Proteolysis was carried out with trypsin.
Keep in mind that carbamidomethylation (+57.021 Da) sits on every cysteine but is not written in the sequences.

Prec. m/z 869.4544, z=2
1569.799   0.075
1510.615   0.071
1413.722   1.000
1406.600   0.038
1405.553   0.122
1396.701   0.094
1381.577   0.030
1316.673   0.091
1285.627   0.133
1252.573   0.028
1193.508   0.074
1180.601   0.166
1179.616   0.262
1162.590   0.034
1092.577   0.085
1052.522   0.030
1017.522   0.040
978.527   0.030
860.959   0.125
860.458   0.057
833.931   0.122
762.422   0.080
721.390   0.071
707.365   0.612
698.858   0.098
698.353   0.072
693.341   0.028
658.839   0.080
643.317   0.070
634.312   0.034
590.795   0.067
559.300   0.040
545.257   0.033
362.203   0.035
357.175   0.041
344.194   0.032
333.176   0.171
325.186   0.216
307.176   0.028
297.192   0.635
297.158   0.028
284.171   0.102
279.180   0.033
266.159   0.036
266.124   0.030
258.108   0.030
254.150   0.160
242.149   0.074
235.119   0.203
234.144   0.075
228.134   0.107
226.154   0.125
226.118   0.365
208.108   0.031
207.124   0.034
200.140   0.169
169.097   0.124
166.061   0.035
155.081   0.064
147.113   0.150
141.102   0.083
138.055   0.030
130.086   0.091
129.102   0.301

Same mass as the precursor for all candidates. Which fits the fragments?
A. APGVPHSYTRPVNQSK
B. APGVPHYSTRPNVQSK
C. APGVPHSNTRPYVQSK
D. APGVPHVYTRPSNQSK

Choose C, APGVPHSNTRPYVQSK.

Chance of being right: 0.99
Peaks accounted for: y1-H2O = 129.102 | y1-NH3 = 130.086 | a2 = 141.102 | y1 = 147.113 | int(PG) = 155.081 | b2 = 169.097 | int(VQ-CO) = 200.140 | int(PH-CO) = 207.124 | b3-H2O = 208.108 | b3 = 226.118 | int(VQ) = 228.134 | y2 = 234.144 | int(PH) = 235.119 | int(PGV) = 254.150 | a4 = 297.192 | b4-H2O = 307.176 | b4 = 325.186 | y3-H2O = 344.194 | y3 = 362.203 | b6 = 559.300 | y11²⁺ = 658.839 | int(PHSNTR) = 693.341 | y12-H2O²⁺ = 698.353 | y12-NH3²⁺ = 698.858 | y12²⁺ = 707.365 | y6 = 721.390 | y15²⁺ = 833.931 | precursor-H2O²⁺ = 860.458 | y8 = 978.527 | b10 = 1017.522 | y9 = 1092.577 | y10-NH3 = 1162.590 | y10 = 1179.616 | y11 = 1316.673 | y12-NH3 = 1396.701 | y12 = 1413.722 | y14 = 1569.799